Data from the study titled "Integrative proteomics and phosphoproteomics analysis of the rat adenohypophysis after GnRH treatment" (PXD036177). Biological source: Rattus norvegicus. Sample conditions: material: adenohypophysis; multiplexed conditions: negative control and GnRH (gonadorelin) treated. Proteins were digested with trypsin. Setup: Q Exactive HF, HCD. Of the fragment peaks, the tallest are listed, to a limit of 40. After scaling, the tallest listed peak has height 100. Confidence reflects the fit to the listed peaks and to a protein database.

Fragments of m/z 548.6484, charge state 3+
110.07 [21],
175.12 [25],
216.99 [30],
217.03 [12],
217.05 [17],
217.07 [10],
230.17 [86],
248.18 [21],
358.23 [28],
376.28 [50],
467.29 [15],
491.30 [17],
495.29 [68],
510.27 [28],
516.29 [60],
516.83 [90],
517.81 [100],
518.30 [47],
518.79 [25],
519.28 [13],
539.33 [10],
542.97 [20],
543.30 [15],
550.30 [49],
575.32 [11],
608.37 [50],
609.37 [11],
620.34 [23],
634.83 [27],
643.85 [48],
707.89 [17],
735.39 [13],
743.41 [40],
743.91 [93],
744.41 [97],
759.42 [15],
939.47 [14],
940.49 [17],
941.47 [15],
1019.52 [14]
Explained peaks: 376.28: y1 | 491.30: y2 | 620.34: y3 | 518.79: y6 2+ | 575.32: y7 2+ | 643.85: y8 2+ | 358.23: b1 | 495.29: b2 | 608.37: b3 | 634.83: b8 2+ | 759.42: y4-NH3 | 1019.52: y6-NH3 | 510.27: y6-NH3 2+ | 467.29: a2 | 542.97: parent-NH3 3+ | 110.07: imm. H | 230.17: cleaved tag
Interpretation: [TMT6plex]-QHIPYREDK[TMT6plex]
Conf.: high, 99%
Elemental formula: C68[13C]8H120N18[15N]2O20
Monoisotopic mass: 1642.9197 Da
Explained intensity: 40%
Bond coverage: 6 of 8
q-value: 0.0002
Taxon: Rattus norvegicus